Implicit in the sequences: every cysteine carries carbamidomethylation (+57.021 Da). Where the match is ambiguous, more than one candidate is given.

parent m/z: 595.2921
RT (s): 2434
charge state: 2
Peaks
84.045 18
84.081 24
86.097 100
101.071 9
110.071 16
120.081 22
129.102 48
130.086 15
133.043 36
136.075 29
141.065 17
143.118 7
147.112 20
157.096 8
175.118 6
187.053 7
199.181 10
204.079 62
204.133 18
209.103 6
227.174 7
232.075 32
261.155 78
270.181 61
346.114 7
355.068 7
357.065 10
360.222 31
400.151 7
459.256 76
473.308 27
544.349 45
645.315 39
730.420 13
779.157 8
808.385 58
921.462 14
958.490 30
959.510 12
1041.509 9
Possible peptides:
1. CANNWALVGGK (99%)
Mods: only the fixed ones
Molecular formula: C51H80N16O15S
Share of listed intensity explained: 60%
Bond coverage: 9 of 10
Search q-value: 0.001
Neutral mass: 1188.570 Da
Order taken from the database: C1-A2
Peak annotations:
imm K-NH3 84.081
imm L/I 86.097
y1-H2O 129.102
y1-NH3 130.086
a1 133.043
y1 147.112
VG internal 157.096
a2 204.079
y2 204.133
b2 232.075
y3 261.155
LVG internal 270.181
b3 346.114
y4 360.222
y5 473.308
y6 544.349
y7 730.420

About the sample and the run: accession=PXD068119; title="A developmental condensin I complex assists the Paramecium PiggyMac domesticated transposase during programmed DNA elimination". The sample comes from Paramecium tetraurelia. Digestion: trypsin. Measured on timsTOF Pro 2.